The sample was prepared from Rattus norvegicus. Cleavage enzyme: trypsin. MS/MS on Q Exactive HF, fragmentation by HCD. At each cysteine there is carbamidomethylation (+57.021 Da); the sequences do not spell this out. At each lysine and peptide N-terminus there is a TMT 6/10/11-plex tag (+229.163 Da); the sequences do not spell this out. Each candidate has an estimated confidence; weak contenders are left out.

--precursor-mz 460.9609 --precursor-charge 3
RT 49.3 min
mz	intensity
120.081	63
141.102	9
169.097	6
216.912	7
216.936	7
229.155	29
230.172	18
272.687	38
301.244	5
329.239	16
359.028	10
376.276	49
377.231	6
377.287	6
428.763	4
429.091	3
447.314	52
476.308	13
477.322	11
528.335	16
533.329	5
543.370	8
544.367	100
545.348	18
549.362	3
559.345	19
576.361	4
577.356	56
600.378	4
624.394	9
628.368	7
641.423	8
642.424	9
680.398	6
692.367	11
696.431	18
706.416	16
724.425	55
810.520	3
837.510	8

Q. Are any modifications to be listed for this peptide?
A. None.

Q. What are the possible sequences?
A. VFTFLPAK
P(correct): 0.99

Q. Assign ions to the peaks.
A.
120.08 → immonium F
141.10 → PA-CO internal
169.10 → PA internal
230.17 → intact tag
272.69 → y3(2+)
301.24 → a1
329.24 → b1
376.28 → y1
447.31 → y2
476.31 → b2
544.37 → y3
549.36 → a3
559.35 → b3-H2O
577.36 → b3
696.43 → a4
706.42 → b4-H2O
724.43 → b4
837.51 → b5

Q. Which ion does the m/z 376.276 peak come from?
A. At m/z 376.276: y1, corresponding to the last residue (K), charge 1+.

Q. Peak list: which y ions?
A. y1, y2 and y3.

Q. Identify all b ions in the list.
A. b1, b2, b3, b4 and b5.

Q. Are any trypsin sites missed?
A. No.